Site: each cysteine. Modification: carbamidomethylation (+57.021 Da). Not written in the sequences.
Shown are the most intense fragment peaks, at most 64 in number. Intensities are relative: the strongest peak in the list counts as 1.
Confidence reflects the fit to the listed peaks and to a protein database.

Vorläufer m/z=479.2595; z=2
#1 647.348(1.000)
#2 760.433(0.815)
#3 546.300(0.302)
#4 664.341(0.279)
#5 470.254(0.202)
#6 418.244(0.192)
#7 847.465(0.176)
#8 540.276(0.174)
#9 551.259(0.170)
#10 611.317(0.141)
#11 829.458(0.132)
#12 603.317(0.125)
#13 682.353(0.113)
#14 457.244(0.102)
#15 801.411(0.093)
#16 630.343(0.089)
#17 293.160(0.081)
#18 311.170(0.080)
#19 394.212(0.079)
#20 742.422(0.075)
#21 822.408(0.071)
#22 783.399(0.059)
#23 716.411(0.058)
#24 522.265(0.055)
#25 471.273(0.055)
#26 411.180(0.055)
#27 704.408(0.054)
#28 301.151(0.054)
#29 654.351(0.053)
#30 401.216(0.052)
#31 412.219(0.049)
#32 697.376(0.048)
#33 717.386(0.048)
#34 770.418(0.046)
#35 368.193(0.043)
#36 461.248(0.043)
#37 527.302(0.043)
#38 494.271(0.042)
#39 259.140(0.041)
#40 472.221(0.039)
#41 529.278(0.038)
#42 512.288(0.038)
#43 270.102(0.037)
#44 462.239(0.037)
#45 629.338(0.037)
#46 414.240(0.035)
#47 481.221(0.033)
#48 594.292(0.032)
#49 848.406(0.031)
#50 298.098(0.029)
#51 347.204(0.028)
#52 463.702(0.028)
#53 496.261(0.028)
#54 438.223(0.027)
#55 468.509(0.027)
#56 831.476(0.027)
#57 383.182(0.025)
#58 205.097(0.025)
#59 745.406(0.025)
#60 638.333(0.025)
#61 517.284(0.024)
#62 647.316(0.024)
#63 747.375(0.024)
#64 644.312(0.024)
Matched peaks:
259.140 → y2-NH3+
293.160 → b3-H2O+
301.151 → internal TQA
311.170 → b3+
347.204 → y3+
394.212 → b4-H2O+
401.216 → y4-NH3+
412.219 → b4+
418.244 → y4+
470.254 → precursor-H2O++
522.265 → b5-H2O+
529.278 → y5-NH3+
540.276 → b5+
546.300 → y5+
594.292 → b6-NH3+
611.317 → b6+
629.338 → y6-H2O+
647.348 → y6+
664.341 → b7-H2O+
682.353 → b7+
742.422 → y7-H2O+
760.433 → y7+
783.399 → b8+
829.458 → y8+
Best candidate: QS[Dehydrated]LTQAATR
Conf.: 85%
Mods: dehydration on S2
Chemical formula: C39H68N14O14
Calculated monoisotopic mass: 956.5039 Da
Error: +0.5 ppm
Cleavages seen: 8 of 8
Order not fixed by the main ion series: none

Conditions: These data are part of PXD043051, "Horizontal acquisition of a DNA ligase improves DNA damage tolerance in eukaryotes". The origin of the sample is Adineta vaga. Sample details: material: whole animal soluble protein extract. Proteins were cut into peptides with trypsin. Acquisition was done on timsTOF Pro.